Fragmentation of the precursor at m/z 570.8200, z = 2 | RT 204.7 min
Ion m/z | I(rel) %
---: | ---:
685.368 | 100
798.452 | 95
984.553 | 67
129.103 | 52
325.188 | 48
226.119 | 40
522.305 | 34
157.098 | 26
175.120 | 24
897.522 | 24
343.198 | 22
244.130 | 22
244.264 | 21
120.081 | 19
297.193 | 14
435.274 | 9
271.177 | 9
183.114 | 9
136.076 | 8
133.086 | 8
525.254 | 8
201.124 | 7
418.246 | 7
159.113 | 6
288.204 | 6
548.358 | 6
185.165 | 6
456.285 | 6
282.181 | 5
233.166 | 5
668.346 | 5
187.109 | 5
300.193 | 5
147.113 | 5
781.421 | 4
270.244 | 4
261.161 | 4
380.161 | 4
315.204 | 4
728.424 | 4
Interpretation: [+43.0058]-ISVLYSFLR - strong, 90%
Monoisotopic mass: 1139.6339 Da; Species: Homo sapiens; Residues whose order the peaks leave open: none
Ions assigned: {"Imm-F": 120.081, "a(1)": 129.103, "Imm-Y": 136.076, "b(1)": 157.098, "internal-SV-CO": 159.113, "y(1)": 175.120, "internal-SV": 187.109, "b(2)-H2O": 226.119, "internal-FL-CO": 233.166, "b(2)": 244.130, "internal-FL": 261.161, "y(2)-NH3": 271.177, "internal-SVL-H2O": 282.181, "y(2)": 288.204, "internal-SVL": 300.193, "a(3)": 315.204, "b(3)-H2O": 325.188, "b(3)": 343.198, "y(3)-NH3": 418.246, "y(3)": 435.274, "b(4)": 456.285, "y(4)": 522.305, "y(5)-NH3": 668.346, "y(5)": 685.368, "y(6)-NH3": 781.421, "y(6)": 798.452, "y(7)": 897.522, "y(8)": 984.553}

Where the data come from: Source species: Homo sapiens. Proteolysis was carried out with trypsin. Which fragmentation method? HCD.